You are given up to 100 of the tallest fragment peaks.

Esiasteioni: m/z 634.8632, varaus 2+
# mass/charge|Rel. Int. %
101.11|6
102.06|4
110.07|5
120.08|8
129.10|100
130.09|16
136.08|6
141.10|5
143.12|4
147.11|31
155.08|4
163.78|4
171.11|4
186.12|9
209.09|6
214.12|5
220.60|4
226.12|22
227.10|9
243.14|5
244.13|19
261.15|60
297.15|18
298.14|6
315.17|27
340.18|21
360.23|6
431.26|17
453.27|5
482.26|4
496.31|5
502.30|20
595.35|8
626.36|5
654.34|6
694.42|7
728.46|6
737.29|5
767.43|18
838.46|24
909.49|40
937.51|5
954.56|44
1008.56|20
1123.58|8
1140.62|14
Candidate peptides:
1. KGEPELLAAVNK, probability 0.99
Modifications: none
Precursor mass error: -1.4 ppm
Explained intensity: 86%
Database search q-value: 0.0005
Neutral mass: 1267.712 Da
Residues whose order the peaks leave open: P4-E5
Peak labels: a1 (101.11), imm. E (102.06), y1-H2O (129.10), y1-NH3 (130.09), AV-CO internal (143.12), y1 (147.11), AV internal (171.11), b2 (186.12), EP-H2O internal (209.09), VN internal (214.12), EP internal (227.10), y2-H2O (243.14), y2-NH3 (244.13), y2 (261.15), b3-H2O (297.15), b3-NH3 (298.14), b3 (315.17), PEL internal (340.18), y3 (360.23), y4 (431.26), PELL internal (453.27), y5 (502.30), precursor-NH3++ (626.36), b6 (654.34), y7 (728.46), b7 (767.43), b8 (838.46), b9 (909.49), y9 (954.56), b10 (1008.56), y11-NH3 (1123.58), y11 (1140.62)

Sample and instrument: For digestion, trypsin was used. Acquisition instrument: Q Exactive.